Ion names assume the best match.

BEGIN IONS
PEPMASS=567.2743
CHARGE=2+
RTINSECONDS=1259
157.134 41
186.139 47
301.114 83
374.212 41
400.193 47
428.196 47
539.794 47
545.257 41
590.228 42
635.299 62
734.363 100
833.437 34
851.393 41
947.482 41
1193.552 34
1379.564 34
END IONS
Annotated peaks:
734.363  y6
301.114  b3
635.299  y5
400.193  b4
374.212  y3
947.482  y8
833.437  y7
Candidate peptides:
  DANVVC(cam)TAQR 0.90
Order taken from the database: D1-A2, C6-T7, A8-R10

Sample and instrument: The proteins were cleaved with trypsin. For these measurements the instrument was Orbitrap Fusion.